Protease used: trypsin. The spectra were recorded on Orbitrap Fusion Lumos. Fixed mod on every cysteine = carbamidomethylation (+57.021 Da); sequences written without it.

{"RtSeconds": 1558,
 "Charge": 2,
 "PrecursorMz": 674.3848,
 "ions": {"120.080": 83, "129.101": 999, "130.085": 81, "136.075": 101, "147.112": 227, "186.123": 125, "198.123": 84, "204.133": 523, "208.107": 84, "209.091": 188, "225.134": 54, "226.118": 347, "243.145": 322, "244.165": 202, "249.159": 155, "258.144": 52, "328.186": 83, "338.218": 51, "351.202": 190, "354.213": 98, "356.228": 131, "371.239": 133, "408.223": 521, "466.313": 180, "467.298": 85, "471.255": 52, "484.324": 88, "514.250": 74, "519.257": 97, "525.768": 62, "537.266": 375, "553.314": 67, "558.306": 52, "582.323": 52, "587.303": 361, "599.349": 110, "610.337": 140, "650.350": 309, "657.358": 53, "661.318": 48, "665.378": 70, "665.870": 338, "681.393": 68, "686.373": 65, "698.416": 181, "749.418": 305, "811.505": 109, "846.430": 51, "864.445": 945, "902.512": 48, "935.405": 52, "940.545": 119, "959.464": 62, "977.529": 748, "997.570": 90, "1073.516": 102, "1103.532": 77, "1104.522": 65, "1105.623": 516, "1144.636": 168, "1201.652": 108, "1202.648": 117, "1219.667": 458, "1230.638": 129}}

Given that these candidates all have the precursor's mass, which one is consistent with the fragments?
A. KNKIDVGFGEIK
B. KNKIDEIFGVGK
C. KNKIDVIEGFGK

The answer is C. Matches (b and y ions) = 16 for A, 15 for B and 23 for C.

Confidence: 99%
Annotation: 120.08 [imm F], 129.10 [y1-18], 130.09 [y1-17], 147.11 [y1], 186.12 [y2-18], 204.13 [y2], 225.13 [b2-18], 226.12 [b2-17], 243.15 [b2], 328.19 [internal IDV], 351.20 [y3], 354.21 [b3-17], 356.23 [internal NKI], 371.24 [b3], 408.22 [y4], 466.31 [b4-18], 467.30 [b4-17], 471.26 [internal NKID], 484.32 [b4], 519.26 [y5-18], 537.27 [y5], 553.31 [y10^2], 582.32 [b5-17], 599.35 [b5], 610.34 [y11^2], 650.35 [y6], 665.38 [precursor-18^2], 665.87 [precursor-17^2], 681.39 [b6-17], 698.42 [b6], 749.42 [y7], 811.51 [b7], 846.43 [y8-18], 864.45 [y8], 940.55 [b8], 977.53 [y9], 997.57 [b9], 1105.62 [y10], 1144.64 [b10], 1201.65 [b11], 1202.65 [y11-17], 1219.67 [y11]
Likely interfering peptide: LYNGSEVPVDEK (2+, m/z 675.33): 587.30 [y5], 686.37 [y6], 959.46 [y9], 1073.52 [y10]